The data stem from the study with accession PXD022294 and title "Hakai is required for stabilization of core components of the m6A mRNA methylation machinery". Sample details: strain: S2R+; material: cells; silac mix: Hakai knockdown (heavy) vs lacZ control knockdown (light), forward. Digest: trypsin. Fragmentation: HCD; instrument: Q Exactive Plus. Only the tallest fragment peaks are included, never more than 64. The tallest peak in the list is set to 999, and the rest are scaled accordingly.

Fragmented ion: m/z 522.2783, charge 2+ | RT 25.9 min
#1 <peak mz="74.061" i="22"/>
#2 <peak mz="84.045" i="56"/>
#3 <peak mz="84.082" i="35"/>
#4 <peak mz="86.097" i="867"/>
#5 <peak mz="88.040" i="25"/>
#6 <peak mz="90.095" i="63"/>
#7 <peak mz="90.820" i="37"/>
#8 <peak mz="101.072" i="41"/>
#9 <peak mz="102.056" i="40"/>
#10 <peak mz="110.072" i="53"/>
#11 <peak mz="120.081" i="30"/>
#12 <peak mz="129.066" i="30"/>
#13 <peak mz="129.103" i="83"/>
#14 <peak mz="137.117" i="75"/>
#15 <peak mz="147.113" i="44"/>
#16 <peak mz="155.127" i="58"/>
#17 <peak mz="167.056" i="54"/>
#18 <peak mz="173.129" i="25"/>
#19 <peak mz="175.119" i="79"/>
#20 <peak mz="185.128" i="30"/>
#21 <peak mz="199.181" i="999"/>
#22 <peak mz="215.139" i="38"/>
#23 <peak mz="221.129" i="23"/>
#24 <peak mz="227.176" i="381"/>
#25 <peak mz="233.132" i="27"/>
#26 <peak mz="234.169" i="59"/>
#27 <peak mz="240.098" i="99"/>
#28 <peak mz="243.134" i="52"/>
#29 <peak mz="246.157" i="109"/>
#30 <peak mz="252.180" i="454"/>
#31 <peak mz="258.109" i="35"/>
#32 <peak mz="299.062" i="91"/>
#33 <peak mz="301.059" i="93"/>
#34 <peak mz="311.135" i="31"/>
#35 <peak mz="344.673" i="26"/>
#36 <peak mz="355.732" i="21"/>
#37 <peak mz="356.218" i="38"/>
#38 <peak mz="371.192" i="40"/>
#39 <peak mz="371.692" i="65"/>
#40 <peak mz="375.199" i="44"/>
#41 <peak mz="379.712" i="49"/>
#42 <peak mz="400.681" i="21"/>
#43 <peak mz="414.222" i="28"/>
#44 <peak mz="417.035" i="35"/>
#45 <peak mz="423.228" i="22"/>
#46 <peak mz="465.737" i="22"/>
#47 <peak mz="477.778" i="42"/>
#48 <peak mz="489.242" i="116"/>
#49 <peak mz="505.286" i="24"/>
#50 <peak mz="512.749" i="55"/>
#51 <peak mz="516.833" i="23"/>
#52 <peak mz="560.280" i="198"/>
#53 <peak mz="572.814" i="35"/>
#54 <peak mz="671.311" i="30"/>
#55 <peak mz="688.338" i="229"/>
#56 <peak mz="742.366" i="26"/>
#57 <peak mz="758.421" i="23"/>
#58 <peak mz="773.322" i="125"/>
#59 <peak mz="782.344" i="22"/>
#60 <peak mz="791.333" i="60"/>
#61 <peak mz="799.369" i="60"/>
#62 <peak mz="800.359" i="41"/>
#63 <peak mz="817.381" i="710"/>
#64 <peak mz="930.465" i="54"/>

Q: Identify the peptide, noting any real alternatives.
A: LIQ[+0.9840]QANEAR, probability 99%

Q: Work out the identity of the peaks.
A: 84.045: Imm-E-H2O, 86.097: Imm-L/I, 101.072: Imm-Q, 102.056: Imm-E, 175.119: y1, 199.181: a2, 215.139: internal-IQ[+0.9840]-CO, 227.176: b2, 243.134: internal-IQ[+0.9840], 246.157: y2, 258.109: internal-Q[+0.9840]Q, 344.673: y6++, 356.218: b3, 371.192: internal-IQ[+0.9840]Q, 375.199: y3, 400.681: y7-NH3++, 465.737: y8++, 489.242: y4, 560.280: y5, 671.311: y6-NH3, 688.338: y6, 799.369: y7-H2O, 800.359: y7-NH3, 817.381: y7, 930.465: y8